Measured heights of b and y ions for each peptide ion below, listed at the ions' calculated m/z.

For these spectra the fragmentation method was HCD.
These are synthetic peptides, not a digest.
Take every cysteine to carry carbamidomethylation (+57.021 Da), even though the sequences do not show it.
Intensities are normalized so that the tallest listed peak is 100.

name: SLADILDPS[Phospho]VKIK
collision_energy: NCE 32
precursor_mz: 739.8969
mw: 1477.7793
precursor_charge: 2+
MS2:
147.113:28.0 = y1
201.123:100.0 = b2
260.197:15.0 = y2
272.160:28.0 = b3
387.187:89.0 = b4
388.292:24.0 = y3
500.271:29.0 = b5
751.411:47.0 = y6
866.438:13.0 = y7
979.522:26.0 = y8
1092.606:9.0 = y9
1207.633:13.0 = y10
1278.671:10.0 = y11

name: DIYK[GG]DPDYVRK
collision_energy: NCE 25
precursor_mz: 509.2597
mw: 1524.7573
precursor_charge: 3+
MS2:
229.118:9.0 = b2
283.176:4.0 = y4^2
389.216:27.0 = y6^2
446.730:3.0 = y7^2
565.346:5.0 = y4
567.799:15.0 = y8^2
634.320:2.0 = b4
649.330:100.0 = y9^2
680.373:2.0 = y5
705.872:1.0 = y10^2
749.346:5.0 = b5
777.425:12.0 = y6
892.452:5.0 = y7

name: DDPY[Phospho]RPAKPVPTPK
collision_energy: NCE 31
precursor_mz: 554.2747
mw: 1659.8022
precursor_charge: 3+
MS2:
147.113:7.2 = y1
231.061:25.3 = b2
244.166:39.8 = y2
319.697:10.8 = y6^2
345.213:1.2 = y3
383.745:3.6 = y7^2
442.266:24.1 = y4
512.218:1.2 = b8^2
541.334:1.2 = y5
560.745:1.2 = b9^2
610.279:4.8 = b10^2
638.387:54.2 = y6
667.355:7.2 = y11^2
709.329:9.6 = b12^2
715.881:100.0 = y12^2
727.245:2.4 = b5
766.482:2.4 = y7
895.335:12.0 = b7
934.572:1.2 = y9
1023.430:7.2 = b8
1219.551:1.2 = b10

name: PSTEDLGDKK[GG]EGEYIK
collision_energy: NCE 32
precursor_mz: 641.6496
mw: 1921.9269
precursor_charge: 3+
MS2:
147.113:38.0 = y1
185.092:29.0 = b2
260.197:18.0 = y2
286.140:5.0 = b3
415.182:5.0 = b4
423.260:18.0 = y3
490.756:2.0 = y7^2
530.209:22.0 = b5
552.303:2.0 = y4
554.803:13.0 = y8^2
593.291:2.0 = b10^2
609.324:23.0 = y5
612.317:5.0 = y9^2
640.828:22.0 = y10^2
643.293:3.0 = b6
657.812:3.0 = b11^2
686.323:3.0 = b12^2
697.370:42.0 = y11^2
700.315:2.0 = b7
738.367:26.0 = y6
750.844:6.0 = b13^2
754.883:29.0 = y12^2
815.342:7.0 = b8
819.404:20.0 = y13^2
832.376:9.0 = b14^2
869.928:55.0 = y14^2
888.918:3.0 = b15^2
913.444:100.0 = y15^2
980.505:20.0 = y7
1108.600:8.0 = y8
1223.627:5.0 = y9
1280.648:15.0 = y10
1393.732:3.0 = y11

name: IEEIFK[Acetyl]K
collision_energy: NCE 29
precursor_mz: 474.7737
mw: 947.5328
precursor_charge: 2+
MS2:
147.113:27.0 = y1
243.134:70.0 = b2
289.189:3.0 = y4^2
317.218:40.0 = y2
372.177:19.0 = b3
464.287:58.0 = y3
485.261:2.0 = b4
577.371:34.0 = y4
706.413:100.0 = y5
835.456:80.0 = y6

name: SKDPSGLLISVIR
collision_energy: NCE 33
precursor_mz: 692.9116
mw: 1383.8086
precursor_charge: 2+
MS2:
175.119:6.0 = y1
216.134:34.0 = b2
288.203:2.0 = y2
331.161:54.0 = b3
387.271:2.0 = y3
428.214:2.0 = b4
474.303:13.0 = y4
515.246:1.0 = b5
527.835:15.0 = y10^2
585.348:3.0 = y11^2
587.388:15.0 = y5
649.396:3.0 = y12^2
685.352:2.0 = b7
700.472:19.0 = y6
798.436:1.0 = b8
813.556:5.0 = y7
870.577:15.0 = y8
957.609:15.0 = y9
1054.662:100.0 = y10
1169.689:30.0 = y11

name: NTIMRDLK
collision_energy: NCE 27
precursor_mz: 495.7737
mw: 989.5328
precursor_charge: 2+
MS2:
147.113:20.0 = y1
216.098:19.0 = b2
260.197:83.0 = y2
329.182:5.0 = b3
375.224:1.0 = y3
388.228:8.0 = y6^2
438.752:16.0 = y7^2
531.325:5.0 = y4
616.324:2.0 = b5
662.365:34.0 = y5
731.350:100.0 = b6
775.449:40.0 = y6
844.435:15.0 = b7
876.497:5.0 = y7

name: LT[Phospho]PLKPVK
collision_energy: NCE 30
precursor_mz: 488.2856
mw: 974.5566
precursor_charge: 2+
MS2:
147.113:21.0 = y1
246.181:2.0 = y2
295.105:30.0 = b2
341.237:38.0 = y6^2
343.234:37.0 = y3
431.744:2.0 = y7^2
471.329:12.0 = y4
584.413:11.0 = y5
681.466:100.0 = y6
829.458:1.0 = b7
862.480:1.0 = y7

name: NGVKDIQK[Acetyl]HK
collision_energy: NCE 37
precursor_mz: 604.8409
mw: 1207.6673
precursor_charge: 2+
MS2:
147.113:34.0 = y1
172.072:97.0 = b2
271.140:53.0 = b3
284.172:41.0 = y2
405.727:4.0 = y6^2
454.277:32.0 = y3
469.775:34.0 = y7^2
514.262:8.0 = b5
519.309:5.0 = y8^2
547.819:25.0 = y9^2
582.336:24.0 = y4
695.420:43.0 = y5
755.405:8.0 = b7
810.447:100.0 = y6
925.510:16.0 = b8
938.542:84.0 = y7
1062.569:5.0 = b9